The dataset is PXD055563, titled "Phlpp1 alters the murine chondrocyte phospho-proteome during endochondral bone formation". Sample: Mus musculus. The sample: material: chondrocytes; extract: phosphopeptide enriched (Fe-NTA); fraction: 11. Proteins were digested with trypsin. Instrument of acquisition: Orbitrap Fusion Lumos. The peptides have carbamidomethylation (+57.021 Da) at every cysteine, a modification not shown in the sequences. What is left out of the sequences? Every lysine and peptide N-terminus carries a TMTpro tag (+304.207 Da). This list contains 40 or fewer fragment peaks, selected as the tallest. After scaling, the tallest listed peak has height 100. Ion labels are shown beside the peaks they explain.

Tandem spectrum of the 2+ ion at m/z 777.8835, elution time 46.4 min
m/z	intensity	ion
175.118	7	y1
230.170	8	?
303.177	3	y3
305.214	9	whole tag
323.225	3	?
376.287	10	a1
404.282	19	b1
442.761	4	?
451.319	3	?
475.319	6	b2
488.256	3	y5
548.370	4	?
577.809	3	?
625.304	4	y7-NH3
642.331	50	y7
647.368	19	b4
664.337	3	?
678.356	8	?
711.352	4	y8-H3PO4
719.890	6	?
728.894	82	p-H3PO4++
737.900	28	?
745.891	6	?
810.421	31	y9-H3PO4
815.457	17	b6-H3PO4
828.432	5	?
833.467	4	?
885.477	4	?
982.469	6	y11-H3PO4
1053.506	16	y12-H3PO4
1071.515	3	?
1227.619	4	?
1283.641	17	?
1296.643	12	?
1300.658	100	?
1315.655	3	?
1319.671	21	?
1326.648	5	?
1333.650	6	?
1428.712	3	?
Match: VAGDVS(ph)PGGQAGR
Chance of being right: 99%
Modifications: phosphorylation on S6; Formula: C55[13C]7H105N18[15N]2O24P; Mass error: +0.0 ppm; Protein's organism: Mus musculus; Measured neutral mass: 1553.752 Da; Termini: one end was not made by the enzyme